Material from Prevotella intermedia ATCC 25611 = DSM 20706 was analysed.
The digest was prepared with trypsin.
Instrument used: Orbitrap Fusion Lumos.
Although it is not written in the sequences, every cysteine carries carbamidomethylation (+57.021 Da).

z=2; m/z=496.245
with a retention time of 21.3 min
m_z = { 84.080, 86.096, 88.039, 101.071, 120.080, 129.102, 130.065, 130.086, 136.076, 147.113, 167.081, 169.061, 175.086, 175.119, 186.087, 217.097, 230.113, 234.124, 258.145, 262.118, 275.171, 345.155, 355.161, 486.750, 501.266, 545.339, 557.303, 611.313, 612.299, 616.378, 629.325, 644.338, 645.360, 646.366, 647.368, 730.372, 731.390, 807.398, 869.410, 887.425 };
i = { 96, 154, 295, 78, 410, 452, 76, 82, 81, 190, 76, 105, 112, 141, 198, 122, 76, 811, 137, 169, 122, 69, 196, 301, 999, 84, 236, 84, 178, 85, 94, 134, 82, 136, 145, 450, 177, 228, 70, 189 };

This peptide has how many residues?
8 residues in total.

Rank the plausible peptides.
NFTQPEQK (99%)

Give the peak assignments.
501.266 is y4, 234.124 is a2, 129.102 is y1-H2O, 730.372 is y6, 120.080 is F immonium, 355.161 is internal QPE, 147.113 is y1, 612.299 is y5-NH3, 262.118 is b2, 258.145 is y2-NH3, 275.171 is y2, 84.080 is K-NH3 immonium, 629.325 is y5, 611.313 is y5-H2O, 130.086 is y1-NH3, 101.071 is Q immonium, 230.113 is internal TQ, 345.155 is b3-H2O

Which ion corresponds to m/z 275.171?
Peak m/z 275.171 -> y2: the last 2 residues (QK), charge 1+.

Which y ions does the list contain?
y1, y2, y4, y5 and y6.

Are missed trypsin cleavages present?
There are none.

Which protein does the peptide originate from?
Methyltransferase (PI172_2002, A0AAD1BK34), residues 304 to 311 (other genes whose proteins hold it: 11).